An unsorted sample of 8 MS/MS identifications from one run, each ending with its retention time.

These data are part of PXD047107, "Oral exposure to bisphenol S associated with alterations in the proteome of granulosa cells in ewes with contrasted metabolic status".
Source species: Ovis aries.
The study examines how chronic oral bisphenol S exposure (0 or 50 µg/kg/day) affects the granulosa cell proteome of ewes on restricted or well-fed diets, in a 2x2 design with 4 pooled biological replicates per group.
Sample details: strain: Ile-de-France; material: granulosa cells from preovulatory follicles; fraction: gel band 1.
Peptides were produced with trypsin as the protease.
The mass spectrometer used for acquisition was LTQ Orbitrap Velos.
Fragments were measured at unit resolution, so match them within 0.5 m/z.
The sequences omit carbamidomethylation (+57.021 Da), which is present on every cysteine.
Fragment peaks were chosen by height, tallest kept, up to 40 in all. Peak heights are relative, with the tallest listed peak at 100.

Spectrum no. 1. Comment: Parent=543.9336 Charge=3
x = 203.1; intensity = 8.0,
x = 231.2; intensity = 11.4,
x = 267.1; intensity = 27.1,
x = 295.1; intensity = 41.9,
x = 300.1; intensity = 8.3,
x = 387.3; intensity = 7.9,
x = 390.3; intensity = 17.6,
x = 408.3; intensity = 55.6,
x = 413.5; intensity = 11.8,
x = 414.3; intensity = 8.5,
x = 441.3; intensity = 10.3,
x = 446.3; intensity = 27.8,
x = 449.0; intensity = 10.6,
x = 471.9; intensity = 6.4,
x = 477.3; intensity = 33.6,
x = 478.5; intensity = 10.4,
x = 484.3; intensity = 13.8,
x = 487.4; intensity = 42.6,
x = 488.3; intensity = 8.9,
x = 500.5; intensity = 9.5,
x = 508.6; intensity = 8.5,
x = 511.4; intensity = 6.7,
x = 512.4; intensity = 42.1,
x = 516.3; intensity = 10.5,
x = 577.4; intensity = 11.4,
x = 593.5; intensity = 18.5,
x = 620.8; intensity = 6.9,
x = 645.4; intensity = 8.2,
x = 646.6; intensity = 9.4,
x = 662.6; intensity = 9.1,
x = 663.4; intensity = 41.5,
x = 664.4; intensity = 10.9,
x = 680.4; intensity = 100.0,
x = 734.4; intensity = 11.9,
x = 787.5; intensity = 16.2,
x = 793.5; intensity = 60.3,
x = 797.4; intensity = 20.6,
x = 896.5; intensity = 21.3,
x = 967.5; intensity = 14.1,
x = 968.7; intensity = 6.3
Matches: {"AGEEEPLAVAWSTNR": 0.99}
Assignments: 387.3 b4 | 390.3 y3 | 408.3 y7-H2O++ | 449.0 b9++ | 477.3 y4 | 484.3 b10++ | 500.5 y9-H2O++ | 516.3 b5 | 577.4 b11++ | 620.8 b12++ | 645.4 y5-H2O | 662.6 b13-H2O++ | 663.4 y5 | 664.4 y5 13C | 734.4 y6 | 797.4 b8 | 896.5 b9 | 967.5 b10 | 968.7 b10 13C
Elution time: 64.9 minutes

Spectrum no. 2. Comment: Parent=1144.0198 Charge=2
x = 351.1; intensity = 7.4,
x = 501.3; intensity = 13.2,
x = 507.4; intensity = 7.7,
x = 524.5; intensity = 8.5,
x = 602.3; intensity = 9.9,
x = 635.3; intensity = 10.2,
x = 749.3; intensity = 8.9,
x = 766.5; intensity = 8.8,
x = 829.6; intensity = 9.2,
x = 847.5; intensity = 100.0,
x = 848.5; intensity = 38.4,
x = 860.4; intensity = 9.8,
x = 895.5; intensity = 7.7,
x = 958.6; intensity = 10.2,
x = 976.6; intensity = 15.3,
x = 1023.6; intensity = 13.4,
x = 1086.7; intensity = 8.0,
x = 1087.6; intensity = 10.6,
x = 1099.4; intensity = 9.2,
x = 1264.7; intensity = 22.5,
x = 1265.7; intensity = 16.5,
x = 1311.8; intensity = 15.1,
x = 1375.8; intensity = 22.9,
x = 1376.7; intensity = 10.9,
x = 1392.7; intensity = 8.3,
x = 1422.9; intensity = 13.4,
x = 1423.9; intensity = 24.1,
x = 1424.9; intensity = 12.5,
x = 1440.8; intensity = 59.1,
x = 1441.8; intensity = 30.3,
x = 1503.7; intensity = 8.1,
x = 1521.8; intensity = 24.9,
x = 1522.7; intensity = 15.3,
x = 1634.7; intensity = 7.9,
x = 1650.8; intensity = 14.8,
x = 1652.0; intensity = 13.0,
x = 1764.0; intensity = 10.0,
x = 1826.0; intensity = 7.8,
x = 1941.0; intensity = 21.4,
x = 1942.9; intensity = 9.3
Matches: {"[Gln->pyro-Glu]-QKVGQLEEQCQEPCQDTVK": 0.99}
Assignments: 507.4 b5-NH3 | 524.5 b5 | 766.5 b7 | 829.6 y7-H2O | 847.5 y7 | 848.5 y7 13C | 895.5 b8 | 958.6 y8-H2O | 976.6 y8 | 1023.6 b9 | 1086.7 y9-H2O | 1087.6 y9-NH3 | 1264.7 y10 | 1265.7 y10 13C | 1311.8 b11 | 1392.7 y11 | 1422.9 b12-H2O | 1423.9 b12-NH3 | 1424.9 b12-NH3 13C | 1440.8 b12 | 1441.8 b12 13C | 1503.7 y12-H2O | 1521.8 y12 | 1522.7 y12 13C | 1650.8 y13 | 1652.0 y13 13C | 1764.0 y14 | 1826.0 b15 | 1941.0 b16
Elution time: 39.3 minutes

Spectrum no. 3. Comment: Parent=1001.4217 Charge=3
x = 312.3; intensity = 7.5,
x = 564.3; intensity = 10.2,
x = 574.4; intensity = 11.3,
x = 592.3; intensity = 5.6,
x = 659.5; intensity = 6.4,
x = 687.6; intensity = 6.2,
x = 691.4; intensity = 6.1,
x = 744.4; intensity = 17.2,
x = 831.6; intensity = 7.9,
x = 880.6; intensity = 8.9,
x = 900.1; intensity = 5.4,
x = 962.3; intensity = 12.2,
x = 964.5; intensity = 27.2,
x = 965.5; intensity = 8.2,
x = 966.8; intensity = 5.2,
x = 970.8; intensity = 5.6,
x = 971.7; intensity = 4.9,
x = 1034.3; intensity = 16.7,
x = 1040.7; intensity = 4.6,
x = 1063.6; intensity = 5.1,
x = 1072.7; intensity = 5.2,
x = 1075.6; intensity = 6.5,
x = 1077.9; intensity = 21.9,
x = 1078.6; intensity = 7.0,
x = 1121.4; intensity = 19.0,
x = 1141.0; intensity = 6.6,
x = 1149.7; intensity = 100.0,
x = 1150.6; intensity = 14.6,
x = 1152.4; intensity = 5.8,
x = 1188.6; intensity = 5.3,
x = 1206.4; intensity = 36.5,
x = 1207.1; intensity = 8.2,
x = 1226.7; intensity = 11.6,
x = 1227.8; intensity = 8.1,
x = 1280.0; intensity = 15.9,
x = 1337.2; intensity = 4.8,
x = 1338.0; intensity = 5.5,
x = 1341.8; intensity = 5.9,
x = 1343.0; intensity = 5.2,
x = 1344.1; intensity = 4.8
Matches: {"LSEDFLGSSSGYSSEDDYVGYSETDHR": 0.99}
Assignments: 564.3 a5 | 574.4 b5-H2O | 592.3 b5 | 744.4 y6 | 880.6 y15++ | 962.3 y16++ | 964.5 y8 | 965.5 y8 13C | 970.8 b18++ | 1034.3 y18++ | 1063.6 y9 | 1077.9 y19++ | 1149.7 y21++ | 1206.4 y22++ | 1226.7 y10 | 1227.8 y10 13C | 1280.0 y23++ or b24-H2O++ | 1341.8 y11
Elution time: 69.0 minutes

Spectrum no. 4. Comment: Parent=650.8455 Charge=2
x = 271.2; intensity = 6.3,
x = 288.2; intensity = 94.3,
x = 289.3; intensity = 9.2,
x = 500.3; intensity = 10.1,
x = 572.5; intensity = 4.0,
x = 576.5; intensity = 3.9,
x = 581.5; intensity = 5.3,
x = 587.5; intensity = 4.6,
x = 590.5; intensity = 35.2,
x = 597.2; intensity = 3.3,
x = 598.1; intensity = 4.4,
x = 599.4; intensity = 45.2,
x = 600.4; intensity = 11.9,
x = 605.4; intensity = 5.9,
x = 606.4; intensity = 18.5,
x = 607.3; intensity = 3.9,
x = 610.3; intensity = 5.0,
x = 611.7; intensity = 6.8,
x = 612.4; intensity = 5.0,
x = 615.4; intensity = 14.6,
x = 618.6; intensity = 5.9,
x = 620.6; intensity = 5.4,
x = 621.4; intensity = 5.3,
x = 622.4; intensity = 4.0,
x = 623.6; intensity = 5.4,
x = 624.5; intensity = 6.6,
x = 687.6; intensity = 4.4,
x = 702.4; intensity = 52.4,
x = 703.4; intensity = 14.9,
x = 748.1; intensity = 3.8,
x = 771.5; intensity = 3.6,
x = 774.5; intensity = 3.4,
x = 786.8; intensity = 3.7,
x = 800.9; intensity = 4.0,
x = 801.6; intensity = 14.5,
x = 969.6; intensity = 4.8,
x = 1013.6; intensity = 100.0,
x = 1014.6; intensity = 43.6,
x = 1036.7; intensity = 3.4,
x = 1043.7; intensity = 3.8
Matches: {"TRLESDVPDLR": 0.99}
Assignments: 271.2 y2-NH3 | 288.2 y2 | 500.3 y4 or b4 | 581.5 y5-H2O | 587.5 b5 | 599.4 y5 | 702.4 b6 | 703.4 b6 13C | 801.6 y7 or b7 | 1013.6 b9 | 1014.6 b9 13C | 1043.7 y9
Elution time: 36.7 minutes

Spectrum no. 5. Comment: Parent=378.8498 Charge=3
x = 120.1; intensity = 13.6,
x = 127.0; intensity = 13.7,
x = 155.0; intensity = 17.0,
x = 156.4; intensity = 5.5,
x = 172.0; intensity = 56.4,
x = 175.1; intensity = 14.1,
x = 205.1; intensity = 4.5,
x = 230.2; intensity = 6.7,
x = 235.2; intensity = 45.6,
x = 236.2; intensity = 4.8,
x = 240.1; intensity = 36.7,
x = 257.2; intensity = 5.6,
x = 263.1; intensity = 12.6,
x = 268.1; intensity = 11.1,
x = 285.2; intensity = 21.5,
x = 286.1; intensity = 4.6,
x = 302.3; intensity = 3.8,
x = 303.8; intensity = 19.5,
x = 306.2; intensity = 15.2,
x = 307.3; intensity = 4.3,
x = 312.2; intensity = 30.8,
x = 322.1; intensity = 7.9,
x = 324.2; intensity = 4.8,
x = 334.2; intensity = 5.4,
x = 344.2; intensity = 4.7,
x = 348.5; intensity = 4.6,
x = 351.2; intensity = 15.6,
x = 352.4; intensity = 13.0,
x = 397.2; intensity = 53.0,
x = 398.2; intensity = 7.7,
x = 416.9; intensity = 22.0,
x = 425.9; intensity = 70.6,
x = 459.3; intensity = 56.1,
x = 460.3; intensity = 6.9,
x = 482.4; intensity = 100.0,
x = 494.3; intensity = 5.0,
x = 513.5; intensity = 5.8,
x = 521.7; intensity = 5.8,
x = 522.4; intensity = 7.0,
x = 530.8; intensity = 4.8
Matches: {"GNLEDFFHR": 0.99}
Assignments: 120.1 imm(F) | 155.0 b2-NH3 | 172.0 b2 | 175.1 y1 | 257.2 a3 | 268.1 b3-NH3 | 285.2 b3 | 303.8 y4++ | 312.2 y2 | 416.9 y6-H2O++ | 425.9 y6++ | 459.3 y3 | 460.3 y3 13C | 482.4 y7++
Elution time: 55.6 minutes

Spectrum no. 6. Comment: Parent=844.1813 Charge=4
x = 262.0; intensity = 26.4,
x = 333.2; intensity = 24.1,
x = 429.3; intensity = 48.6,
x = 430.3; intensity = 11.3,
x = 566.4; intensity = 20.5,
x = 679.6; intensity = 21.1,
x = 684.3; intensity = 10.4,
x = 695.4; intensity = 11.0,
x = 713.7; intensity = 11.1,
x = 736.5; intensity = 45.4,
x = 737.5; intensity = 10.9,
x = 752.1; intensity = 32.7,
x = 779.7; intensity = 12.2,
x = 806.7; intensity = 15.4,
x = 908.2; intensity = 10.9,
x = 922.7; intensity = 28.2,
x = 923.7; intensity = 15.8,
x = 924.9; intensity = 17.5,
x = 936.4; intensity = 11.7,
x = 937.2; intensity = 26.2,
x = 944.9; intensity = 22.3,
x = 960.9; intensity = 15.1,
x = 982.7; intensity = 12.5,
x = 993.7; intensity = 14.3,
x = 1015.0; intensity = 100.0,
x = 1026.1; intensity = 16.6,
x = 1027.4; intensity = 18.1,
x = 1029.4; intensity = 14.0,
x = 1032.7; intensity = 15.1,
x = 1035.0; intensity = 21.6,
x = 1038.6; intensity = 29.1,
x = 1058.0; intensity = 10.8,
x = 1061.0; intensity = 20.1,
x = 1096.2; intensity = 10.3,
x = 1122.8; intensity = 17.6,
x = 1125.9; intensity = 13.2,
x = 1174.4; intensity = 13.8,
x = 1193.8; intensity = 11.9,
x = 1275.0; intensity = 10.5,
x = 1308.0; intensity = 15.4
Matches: {"FNAPLFLSHPHFYNADPVLAEAVSGLHPNAK": 0.99}
Assignments: 262.0 b2 | 333.2 b3 | 429.3 y4 | 566.4 y5 | 679.6 y6 | 736.5 y7 | 737.5 y7 13C | 752.1 y15++ | 922.7 y9 | 923.7 y9 13C | 936.4 b16++ | 944.9 y26+++ | 993.7 y10 | 1015.0 b28+++ or y28+++ | 1027.4 b9 | 1035.0 b18++ | 1038.6 y29+++ | 1122.8 y11 | 1125.9 y21++ | 1174.4 y22++ | 1193.8 y12
Elution time: 77.8 minutes

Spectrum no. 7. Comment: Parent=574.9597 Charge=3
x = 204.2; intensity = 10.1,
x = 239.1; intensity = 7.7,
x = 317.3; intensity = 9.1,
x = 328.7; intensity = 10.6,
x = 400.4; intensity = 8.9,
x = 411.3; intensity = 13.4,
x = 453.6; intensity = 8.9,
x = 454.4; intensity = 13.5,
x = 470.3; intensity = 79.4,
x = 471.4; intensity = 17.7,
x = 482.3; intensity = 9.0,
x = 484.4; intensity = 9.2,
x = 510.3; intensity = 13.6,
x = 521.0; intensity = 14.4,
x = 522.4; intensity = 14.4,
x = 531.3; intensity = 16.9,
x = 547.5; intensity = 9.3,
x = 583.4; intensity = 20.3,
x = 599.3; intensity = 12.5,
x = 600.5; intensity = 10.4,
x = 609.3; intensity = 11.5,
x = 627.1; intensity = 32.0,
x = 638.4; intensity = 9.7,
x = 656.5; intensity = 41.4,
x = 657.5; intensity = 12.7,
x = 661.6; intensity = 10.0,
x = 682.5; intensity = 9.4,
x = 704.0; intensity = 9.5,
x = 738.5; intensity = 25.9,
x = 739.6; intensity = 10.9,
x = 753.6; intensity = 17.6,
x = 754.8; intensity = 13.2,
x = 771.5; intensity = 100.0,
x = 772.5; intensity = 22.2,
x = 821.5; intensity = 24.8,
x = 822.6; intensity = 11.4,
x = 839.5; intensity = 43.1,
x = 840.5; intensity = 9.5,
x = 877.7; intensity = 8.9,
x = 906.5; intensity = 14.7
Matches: {"DGTHVVETLDTTHIGK": 0.99}
Assignments: 204.2 y2 | 317.3 y3 | 411.3 b4 | 454.4 y4 | 482.3 a5 | 484.4 y9-H2O++ or y13+++ | 510.3 b5 | 609.3 b6 | 656.5 y6 | 657.5 y6 13C | 704.0 b13++ | 738.5 b7 | 739.6 b7 13C | 771.5 y7 | 772.5 y7 13C | 821.5 b8-H2O | 822.6 b8-H2O 13C | 839.5 b8 | 840.5 b8 13C
Elution time: 38.8 minutes

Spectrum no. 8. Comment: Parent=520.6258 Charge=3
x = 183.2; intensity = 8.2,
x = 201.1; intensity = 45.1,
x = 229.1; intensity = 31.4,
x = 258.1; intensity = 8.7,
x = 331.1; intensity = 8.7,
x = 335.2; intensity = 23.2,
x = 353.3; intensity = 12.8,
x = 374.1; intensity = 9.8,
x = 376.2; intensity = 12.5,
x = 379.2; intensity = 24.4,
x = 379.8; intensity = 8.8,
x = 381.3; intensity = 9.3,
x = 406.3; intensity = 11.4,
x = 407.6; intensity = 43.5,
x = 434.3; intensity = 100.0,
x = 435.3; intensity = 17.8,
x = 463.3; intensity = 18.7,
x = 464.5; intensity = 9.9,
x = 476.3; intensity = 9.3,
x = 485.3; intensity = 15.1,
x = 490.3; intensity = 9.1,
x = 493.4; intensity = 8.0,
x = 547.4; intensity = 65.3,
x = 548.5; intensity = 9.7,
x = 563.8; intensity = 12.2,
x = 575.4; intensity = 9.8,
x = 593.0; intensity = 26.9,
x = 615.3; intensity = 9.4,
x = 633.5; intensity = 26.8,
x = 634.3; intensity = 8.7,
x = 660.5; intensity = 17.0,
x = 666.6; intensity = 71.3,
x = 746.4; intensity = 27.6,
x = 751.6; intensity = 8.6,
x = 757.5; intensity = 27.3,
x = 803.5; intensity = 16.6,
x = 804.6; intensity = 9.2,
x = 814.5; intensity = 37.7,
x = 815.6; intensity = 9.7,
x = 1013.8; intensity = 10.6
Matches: {"DLFSGLIGPLIVCR": 0.99}
Assignments: 201.1 a2 | 229.1 b2 | 335.2 y2 | 376.2 b3 | 407.6 y7++ | 434.3 y3 | 463.3 b4 | 547.4 y4 | 548.5 y4 13C | 593.0 y11++ | 633.5 b6 | 634.3 b6 13C | 660.5 y5 | 666.6 y12++ | 746.4 b7 | 757.5 y6 | 803.5 b8 | 804.6 b8 13C | 814.5 y7 | 815.6 y7 13C
Elution time: 97.9 minutes